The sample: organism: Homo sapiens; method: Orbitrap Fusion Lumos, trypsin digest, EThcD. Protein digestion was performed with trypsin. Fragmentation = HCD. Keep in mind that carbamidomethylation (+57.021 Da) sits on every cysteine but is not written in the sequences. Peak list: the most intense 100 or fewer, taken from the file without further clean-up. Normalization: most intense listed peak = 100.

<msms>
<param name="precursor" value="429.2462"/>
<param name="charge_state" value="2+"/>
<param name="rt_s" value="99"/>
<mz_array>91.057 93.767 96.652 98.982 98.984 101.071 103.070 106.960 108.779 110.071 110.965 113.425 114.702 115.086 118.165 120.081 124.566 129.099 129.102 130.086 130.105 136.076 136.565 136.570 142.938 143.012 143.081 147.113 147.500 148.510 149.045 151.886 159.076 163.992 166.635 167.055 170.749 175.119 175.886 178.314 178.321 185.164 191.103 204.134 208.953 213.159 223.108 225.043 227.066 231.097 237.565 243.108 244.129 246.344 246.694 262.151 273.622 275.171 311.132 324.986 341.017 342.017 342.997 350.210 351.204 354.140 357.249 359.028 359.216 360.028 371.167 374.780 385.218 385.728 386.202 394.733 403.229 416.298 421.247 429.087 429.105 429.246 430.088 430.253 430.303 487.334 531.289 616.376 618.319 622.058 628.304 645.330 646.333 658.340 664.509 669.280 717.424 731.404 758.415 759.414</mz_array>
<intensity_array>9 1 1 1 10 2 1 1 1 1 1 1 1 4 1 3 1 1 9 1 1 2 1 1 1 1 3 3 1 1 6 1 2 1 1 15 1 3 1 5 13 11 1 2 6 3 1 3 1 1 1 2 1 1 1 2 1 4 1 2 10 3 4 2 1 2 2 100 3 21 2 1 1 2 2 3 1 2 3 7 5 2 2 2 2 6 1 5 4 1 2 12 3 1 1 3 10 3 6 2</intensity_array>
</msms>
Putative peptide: VLNQQAGK (strong, 90%)
Modified residues: none; Formula: C36H64N12O12; Mass error: +1.4 ppm; Intensity explained: 17%; Backbone bonds with an ion: 7 of 7; Residues whose order the peaks leave open: none
Matched peaks: 101.071 -> imm. Q; 129.102 -> y1-18; 130.086 -> y1-17; 130.105 -> y1-18 M+1; 147.113 -> y1; 185.164 -> a2; 204.134 -> y2; 213.159 -> b2; 275.171 -> y3; 385.218 -> y4-18; 386.202 -> y4-17; 403.229 -> y4; 429.246 -> parent^2; 531.289 -> y5; 628.304 -> y6-17; 645.330 -> y6; 646.333 -> y6 M+1; 758.415 -> y7; 759.414 -> y7 M+1